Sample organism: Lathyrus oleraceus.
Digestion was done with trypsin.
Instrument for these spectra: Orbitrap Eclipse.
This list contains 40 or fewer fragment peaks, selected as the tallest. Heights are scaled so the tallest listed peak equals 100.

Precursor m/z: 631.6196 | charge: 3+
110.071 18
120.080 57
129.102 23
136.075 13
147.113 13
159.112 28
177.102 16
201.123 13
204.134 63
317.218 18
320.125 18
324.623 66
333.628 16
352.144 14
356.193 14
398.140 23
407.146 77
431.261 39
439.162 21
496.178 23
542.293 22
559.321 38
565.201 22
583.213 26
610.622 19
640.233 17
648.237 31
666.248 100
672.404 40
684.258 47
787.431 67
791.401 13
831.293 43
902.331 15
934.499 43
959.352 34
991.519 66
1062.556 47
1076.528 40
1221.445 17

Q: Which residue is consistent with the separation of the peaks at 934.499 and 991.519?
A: Peak-to-peak difference 57.020; matches glycine (G), residue mass 57.021.

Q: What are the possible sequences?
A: HGEN[Deamidated]GSTM[Oxidation]AGFDIQNIGK
Match confidence: 0.95

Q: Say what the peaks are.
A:
147.11	y1
204.13	y2
317.22	y3
159.11	y3(2+)
431.26	y4
559.32	y5
672.40	y6
787.43	y7
934.50	y8
991.52	y9
1062.56	y10
439.16	b4
496.18	b5
583.21	b6
684.26	b7
831.29	b8
902.33	b9
959.35	b10
1221.45	b12
129.10	y1-18
542.29	y5-17
565.20	b6-18
666.25	b7-18
333.63	b7-18(2+)
407.15	b8-18(2+)
320.13	int TM[Oxidation]A
356.19	int IQN
110.07	immonium H
120.08	immonium F